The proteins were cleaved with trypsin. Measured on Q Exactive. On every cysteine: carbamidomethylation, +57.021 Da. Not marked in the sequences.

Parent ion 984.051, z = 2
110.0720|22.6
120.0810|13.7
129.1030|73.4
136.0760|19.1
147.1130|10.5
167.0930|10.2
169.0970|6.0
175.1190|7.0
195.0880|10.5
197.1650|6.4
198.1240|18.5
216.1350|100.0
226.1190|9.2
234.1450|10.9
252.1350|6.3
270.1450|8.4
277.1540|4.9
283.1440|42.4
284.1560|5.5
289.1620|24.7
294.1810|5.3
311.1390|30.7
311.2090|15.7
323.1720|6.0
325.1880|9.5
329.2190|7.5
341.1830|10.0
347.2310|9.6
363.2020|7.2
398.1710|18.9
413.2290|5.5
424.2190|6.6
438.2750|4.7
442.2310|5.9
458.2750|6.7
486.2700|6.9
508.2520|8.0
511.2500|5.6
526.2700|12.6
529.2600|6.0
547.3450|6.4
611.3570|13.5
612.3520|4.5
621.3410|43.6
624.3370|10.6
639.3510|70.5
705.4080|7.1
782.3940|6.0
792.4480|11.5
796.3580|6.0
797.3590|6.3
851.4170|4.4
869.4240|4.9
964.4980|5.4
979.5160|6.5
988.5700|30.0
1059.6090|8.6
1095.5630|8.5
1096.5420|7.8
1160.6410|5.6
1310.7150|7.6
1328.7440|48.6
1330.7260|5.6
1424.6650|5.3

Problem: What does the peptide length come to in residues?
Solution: A total of 19 residues.

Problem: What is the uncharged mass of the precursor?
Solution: The expression (m/z − 1.00728) × 2 evaluates to 1966.087 Da.

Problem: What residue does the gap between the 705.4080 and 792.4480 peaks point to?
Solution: The gap amounts to 87.0400; the matching residue is serine (S) at residue mass 87.0320.

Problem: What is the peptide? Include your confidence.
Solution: YFSKLPATAPVSSASILSK
Reliability: very strong, 99%

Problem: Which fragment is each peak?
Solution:
- 120.0810: Imm-F
- 129.1030: y1-H2O+
- 136.0760: Imm-Y
- 147.1130: y1+
- 169.0970: int PA
- 216.1350: y2-H2O+
- 234.1450: y2+
- 252.1350: int PAT-H2O
- 270.1450: int PAT
- 283.1440: a2+
- 311.1390: b2+
- 329.2190: y3-H2O+
- 341.1830: int PATA
- 347.2310: y3+
- 363.2020: int FSK
- 398.1710: b3+
- 442.2310: int PVSSA
- 486.2700: y10-NH3++
- 508.2520: b4-H2O+
- 526.2700: b4+
- 529.2600: int PVSSAS
- 547.3450: y5+
- 611.3570: a5+
- 621.3410: b5-H2O+
- 639.3510: b5+
- 705.4080: y7+
- 792.4480: y8+
- 988.5700: y10+
- 1059.6090: y11+
- 1328.7440: y14+

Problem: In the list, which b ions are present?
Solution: b2, b3, b4 and b5.

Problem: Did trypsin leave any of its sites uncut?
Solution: 1 in total, after K4.